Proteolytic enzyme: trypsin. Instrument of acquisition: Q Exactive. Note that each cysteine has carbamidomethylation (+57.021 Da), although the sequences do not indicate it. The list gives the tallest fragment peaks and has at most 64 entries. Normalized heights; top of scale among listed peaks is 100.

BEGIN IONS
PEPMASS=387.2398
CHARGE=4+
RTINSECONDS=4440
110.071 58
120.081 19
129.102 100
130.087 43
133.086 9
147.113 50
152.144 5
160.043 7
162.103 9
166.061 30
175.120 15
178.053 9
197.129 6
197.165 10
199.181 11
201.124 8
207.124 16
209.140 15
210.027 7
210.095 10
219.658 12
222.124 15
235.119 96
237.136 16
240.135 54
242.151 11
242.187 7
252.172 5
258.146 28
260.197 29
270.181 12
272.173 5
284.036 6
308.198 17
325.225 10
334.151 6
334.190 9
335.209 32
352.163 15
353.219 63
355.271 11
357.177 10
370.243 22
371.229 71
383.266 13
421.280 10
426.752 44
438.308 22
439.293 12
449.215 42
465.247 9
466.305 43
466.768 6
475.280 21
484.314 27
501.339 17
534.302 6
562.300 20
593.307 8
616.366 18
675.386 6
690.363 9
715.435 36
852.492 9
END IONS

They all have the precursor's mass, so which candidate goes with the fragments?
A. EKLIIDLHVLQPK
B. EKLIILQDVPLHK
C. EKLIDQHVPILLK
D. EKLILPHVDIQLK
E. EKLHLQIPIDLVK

The answer is EKLILPHVDIQLK, option D. Number of matched b and y ions: 5 for A, 5 for B, 5 for C, 11 for D and 3 for E.

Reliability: firm, 99%
Assignments: 129.102 is y1-18 | 235.119 is internal-PH | 371.229 is b3 | 353.219 is b3-18 | 110.071 is Imm-H | 240.135 is b2-18 | 147.113 is y1 | 426.752 is y7(2+) | 466.305 is b4-18 | 130.087 is y1-17 | 449.215 is internal-PHVD | 715.435 is y6 | 260.197 is y2 | 258.146 is b2 | 484.314 is b4 | 370.243 is y3-18 | 475.280 is y8(2+) | 562.300 is internal-PHVDI | 616.366 is y5 | 501.339 is y4 | 207.124 is internal-PH-28 | 237.136 is internal-HV | 209.140 is internal-HV-28 | 352.163 is internal-HVD | 242.151 is internal-IQ | 355.271 is internal-KLI | 357.177 is internal-DIQ | 852.492 is y7 | 465.247 is internal-HVDI | 334.190 is internal-PHV | 690.363 is internal-PHVDIQ | 242.187 is y2-18 | 466.768 is y8-17(2+)